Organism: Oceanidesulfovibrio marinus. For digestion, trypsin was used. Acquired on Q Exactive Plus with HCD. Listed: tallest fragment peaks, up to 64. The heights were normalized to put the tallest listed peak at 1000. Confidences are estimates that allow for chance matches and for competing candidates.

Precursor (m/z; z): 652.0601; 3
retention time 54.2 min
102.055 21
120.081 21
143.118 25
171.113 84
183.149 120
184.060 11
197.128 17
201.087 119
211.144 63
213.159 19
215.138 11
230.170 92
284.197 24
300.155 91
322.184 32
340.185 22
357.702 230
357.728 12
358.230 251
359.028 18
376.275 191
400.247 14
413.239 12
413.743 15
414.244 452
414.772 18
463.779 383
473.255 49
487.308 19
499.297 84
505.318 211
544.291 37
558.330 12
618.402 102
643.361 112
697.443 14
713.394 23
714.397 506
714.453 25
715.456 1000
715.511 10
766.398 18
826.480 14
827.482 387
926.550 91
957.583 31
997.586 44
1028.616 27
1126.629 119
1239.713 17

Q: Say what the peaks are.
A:
y4 715.456
b6 714.397
b7 827.482
b2 358.230
y2 505.318
y1 376.275
int IP-28 183.149
int AE 201.087
b10 1126.629
b5 643.361
y3 618.402
cleaved tag 230.170
int VAE 300.155
b8 926.550
int AV 171.113
int IP 211.144
b3 473.255
b9 997.586
b4 544.291
y6 957.583
y7 1028.616
int AV-28 143.118
int VAI 284.197
int EIP 340.185
immonium E 102.055
int IV 213.159
y2-18 487.308
y5^2 414.772
b11 1239.713
y4-18 697.443
int IVAE 413.239

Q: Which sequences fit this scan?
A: [TMT6plex]-AGDAVAIVAEIPLEK[TMT6plex] (confidence 99%)

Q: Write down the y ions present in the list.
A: y1, y2, y3, y4, y5, y6 and y7.

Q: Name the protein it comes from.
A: Molybdate ABC transporter substrate-binding protein (modA, A0A6P1ZHP4), residues 198 to 212.

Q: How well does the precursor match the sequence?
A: m/z calculated: 652.0590. Resulting error: +1.7 ppm.

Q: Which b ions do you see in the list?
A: b2, b3, b4, b5, b6, b7, b8, b9, b10 and b11.